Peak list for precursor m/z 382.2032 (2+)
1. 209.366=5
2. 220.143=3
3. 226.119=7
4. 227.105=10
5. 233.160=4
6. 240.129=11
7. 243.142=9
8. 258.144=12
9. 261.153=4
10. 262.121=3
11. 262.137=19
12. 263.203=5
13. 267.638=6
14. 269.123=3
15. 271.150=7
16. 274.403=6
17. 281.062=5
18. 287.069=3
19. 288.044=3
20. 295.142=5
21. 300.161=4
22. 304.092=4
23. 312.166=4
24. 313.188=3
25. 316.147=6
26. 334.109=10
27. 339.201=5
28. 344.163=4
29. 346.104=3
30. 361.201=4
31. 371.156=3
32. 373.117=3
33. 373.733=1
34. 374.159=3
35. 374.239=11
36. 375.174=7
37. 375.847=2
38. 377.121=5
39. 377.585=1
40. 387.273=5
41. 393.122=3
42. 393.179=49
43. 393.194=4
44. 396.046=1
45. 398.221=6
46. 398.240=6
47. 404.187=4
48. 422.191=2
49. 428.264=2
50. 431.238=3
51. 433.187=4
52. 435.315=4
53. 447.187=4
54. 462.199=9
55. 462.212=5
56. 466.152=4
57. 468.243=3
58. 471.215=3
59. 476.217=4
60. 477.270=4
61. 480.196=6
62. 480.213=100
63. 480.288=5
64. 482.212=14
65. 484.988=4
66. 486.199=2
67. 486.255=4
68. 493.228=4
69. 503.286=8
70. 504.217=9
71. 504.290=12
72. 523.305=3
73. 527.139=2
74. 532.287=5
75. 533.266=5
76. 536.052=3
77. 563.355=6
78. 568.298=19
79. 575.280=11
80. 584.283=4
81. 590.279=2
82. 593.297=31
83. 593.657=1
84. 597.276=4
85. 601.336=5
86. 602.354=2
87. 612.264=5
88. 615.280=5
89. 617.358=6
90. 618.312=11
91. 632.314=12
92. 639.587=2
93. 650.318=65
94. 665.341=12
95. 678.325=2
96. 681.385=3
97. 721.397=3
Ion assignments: y(2)+ (262.137); y(3)+ (393.179); y(4)+ (480.213); y(5)+ (593.297); y(6)+ (650.318); y(3)-H2O+ (375.174); y(4)-H2O+ (462.199); y(5)-H2O+ (575.280); y(6)-H2O+ (632.314); int. GIS (258.144); int. SMD (334.109)
Best candidate: LGISMDK, 99%
Mods: none; Formula: C32H58N8O11S; Calculated monoisotopic mass: 762.3946 Da; Error: -3.6 ppm; Share of listed intensity explained: 44%; Bond coverage: 5 of 6; Measured neutral mass: 762.392 Da; Residues whose order the peaks leave open: D6-K7

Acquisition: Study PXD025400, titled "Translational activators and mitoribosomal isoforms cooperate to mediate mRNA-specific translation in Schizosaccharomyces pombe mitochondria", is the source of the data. Sample source (organism): Schizosaccharomyces pombe 927. The digest was prepared with trypsin. The measurements were made on timsTOF Pro.